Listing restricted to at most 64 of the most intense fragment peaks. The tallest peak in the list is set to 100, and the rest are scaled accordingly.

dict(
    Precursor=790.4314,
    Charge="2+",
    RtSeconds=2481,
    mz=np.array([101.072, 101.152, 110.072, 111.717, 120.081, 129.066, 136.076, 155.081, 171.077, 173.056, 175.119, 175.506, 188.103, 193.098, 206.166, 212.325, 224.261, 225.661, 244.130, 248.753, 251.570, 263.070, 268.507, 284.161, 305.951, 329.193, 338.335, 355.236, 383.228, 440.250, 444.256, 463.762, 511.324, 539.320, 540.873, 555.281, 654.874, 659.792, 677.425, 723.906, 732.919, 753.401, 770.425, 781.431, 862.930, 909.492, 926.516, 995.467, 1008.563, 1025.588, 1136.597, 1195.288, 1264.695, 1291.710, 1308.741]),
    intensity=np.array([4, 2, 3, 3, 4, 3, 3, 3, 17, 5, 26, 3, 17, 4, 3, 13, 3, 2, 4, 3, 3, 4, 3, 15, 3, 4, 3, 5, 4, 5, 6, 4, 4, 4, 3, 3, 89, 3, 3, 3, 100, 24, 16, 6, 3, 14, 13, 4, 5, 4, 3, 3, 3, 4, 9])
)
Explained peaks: y1 175.119, y4 444.256, y7 770.425, y9 926.516, y9(2+) 463.762, y10 1025.588, y13 1308.741, y13(2+) 654.874, y15(2+) 732.919, b2 173.056, b6 555.281, b12 1136.597, y7-17 753.401, y9-17 909.492, y10-17 1008.563, y13-17 1291.710, a3 244.130, precursor-18(2+) 781.431, internal P[+15.9949]G 171.077, internal P[+15.9949]GL 284.161, internal VP[+15.9949]GL 383.228, internal P[+15.9949]GLVG 440.250, internal P[+15.9949]GLVGV 539.320
Likeliest peptide: DGVP[+15.9949]GLVGVP[+15.9949]GRP[+15.9949]GVR
Chance of being right: 70%
Runners-up: another sequence or form (prob. 30%)
Observed mass: 1578.848 Da

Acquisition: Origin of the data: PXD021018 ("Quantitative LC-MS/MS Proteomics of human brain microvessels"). Source species: Homo sapiens. Sample conditions: material: brain microvessels; extract: tryptic peptides (FASP). Digestion was done with trypsin. Setup: Q Exactive HF, HCD.